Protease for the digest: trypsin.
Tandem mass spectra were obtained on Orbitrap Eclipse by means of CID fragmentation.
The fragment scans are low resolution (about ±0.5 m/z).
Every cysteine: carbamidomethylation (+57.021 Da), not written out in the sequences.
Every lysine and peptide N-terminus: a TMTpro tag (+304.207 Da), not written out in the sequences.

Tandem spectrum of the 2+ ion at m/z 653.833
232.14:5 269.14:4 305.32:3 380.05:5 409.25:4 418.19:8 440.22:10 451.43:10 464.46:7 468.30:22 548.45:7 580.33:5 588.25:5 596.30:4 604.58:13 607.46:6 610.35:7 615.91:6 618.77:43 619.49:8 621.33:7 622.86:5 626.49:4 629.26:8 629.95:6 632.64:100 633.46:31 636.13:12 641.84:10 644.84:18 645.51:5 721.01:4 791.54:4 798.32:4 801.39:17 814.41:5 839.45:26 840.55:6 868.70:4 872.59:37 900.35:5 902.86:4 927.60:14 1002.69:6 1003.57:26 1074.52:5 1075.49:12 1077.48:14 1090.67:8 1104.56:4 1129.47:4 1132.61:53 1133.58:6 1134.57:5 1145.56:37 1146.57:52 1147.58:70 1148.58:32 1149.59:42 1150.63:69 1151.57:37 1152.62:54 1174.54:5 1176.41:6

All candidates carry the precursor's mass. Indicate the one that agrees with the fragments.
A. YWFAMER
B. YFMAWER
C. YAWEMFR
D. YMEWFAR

A, that is, YWFAMER.

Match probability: 95%
Matched peaks: 418.19: y3-NH3; 440.22: a1; 468.30: b1; 626.49: a2; 644.84: precursor-H2O++; 801.39: b3; 839.45: y6; 840.55: y6 isotope; 872.59: b4; 1003.57: b5; 1104.56: a6; 1132.61: b6; 1133.58: b6 isotope